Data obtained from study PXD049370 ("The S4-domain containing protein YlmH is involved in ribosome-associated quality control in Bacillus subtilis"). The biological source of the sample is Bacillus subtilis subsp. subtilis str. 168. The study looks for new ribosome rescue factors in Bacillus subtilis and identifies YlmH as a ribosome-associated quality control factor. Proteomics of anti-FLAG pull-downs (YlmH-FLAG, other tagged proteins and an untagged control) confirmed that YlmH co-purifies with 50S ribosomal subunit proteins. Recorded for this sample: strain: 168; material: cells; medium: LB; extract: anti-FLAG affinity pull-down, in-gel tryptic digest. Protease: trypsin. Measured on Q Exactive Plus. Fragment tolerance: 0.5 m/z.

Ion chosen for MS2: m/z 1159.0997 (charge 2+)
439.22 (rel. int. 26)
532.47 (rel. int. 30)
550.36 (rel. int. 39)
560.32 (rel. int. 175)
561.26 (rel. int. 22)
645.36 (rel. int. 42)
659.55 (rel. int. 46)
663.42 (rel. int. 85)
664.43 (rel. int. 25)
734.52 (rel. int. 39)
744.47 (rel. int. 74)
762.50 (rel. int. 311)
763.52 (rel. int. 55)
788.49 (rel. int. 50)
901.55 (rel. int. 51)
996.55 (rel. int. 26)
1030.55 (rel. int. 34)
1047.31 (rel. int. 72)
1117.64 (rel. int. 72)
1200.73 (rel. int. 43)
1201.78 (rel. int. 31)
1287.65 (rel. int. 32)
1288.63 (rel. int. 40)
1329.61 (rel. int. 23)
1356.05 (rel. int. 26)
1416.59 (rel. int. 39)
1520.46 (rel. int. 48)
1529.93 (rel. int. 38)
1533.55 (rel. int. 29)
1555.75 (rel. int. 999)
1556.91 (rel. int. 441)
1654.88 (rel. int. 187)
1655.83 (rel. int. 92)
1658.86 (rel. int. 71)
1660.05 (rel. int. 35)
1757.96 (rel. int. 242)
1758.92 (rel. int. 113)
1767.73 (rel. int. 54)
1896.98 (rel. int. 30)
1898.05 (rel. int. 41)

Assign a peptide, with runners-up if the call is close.
1) SHPVEIVPEEGIEIEVPSQTK: 0.99

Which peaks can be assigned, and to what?
560.32 (y5), 659.55 (y6), 788.49 (y7), 901.55 (y8), 1030.55 (y9), 1200.73 (y11), 1329.61 (y12), 1555.75 (y14), 1654.88 (y15), 1896.98 (y17), 1047.31 (y19++), 550.36 (b5), 663.42 (b6), 762.50 (b7), 1117.64 (b10), 1287.65 (b12), 1529.93 (b14), 1658.86 (b15), 1757.96 (b16), 645.36 (b6-H2O), 744.47 (b7-H2O), 734.52 (a7), 561.26 (y5 13C), 664.43 (b6 13C), 763.52 (b7 13C), 1201.78 (y11 13C), 1556.91 (y14 13C), 1655.83 (y15 13C), 1660.05 (b15 13C), 1758.92 (b16 13C), 1898.05 (y17 13C)

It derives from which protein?
Large ribosomal subunit protein uL6 (rplF, P46898), residues 111 to 131.